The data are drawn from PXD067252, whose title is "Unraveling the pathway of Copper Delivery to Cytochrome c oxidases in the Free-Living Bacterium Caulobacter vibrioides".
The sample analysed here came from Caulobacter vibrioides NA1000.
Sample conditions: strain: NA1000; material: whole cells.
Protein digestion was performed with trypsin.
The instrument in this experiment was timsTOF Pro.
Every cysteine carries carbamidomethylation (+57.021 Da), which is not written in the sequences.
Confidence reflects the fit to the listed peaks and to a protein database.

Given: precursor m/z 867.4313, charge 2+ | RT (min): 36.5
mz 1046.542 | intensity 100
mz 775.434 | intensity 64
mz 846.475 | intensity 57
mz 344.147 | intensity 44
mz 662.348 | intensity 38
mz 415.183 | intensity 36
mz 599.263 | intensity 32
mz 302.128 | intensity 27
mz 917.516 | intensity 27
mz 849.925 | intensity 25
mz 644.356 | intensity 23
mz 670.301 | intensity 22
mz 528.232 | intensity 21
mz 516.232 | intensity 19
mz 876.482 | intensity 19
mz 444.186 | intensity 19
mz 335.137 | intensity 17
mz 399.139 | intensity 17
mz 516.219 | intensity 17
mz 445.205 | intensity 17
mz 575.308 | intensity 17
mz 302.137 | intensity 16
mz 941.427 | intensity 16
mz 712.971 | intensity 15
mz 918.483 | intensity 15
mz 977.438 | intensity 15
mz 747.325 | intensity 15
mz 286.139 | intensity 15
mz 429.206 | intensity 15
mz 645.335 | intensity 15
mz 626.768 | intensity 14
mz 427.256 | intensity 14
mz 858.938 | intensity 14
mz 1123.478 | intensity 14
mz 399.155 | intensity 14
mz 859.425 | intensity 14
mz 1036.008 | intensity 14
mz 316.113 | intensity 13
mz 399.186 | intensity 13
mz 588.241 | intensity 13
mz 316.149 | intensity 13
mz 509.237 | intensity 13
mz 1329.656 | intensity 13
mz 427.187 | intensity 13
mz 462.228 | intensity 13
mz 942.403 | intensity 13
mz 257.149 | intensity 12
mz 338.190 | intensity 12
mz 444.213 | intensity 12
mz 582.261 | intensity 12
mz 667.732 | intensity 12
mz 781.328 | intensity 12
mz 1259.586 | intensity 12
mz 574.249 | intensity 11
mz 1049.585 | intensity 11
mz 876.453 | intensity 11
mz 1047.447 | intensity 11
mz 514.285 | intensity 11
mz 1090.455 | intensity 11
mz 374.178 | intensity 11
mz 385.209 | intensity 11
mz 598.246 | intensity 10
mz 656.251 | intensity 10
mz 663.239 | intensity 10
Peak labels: 462.23 -> y4, 575.31 -> y5 +L, 662.35 -> y6 +S, 775.43 -> y7 +L, 846.48 -> y8 +A, 917.52 -> y9 +A, 1046.54 -> y10 +E, 344.15 -> b3 +VDE, 415.18 -> b4 +A, 516.23 -> b5 +T, 444.21 -> y4-18, 445.21 -> y4-17, 599.26 -> b6-18, 670.30 -> b7-18, 941.43 -> b10-18, 316.15 -> a3, 302.14 -> int EAT, 316.11 -> int DEA, 385.21 -> int EAAL
Candidate sequences:
  VDEATTAEAALSLSEAR, 99%
PTMs: none
Molecular formula: C71H120N20O30
Calculated mass: 1732.8479 Da
Precursor error: +0.1 ppm
Matched intensity: 47%
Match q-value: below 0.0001
Source protein: histidine kinase (CCNA_00623, A0A0H3C466)
Observed mass: 1732.848 Da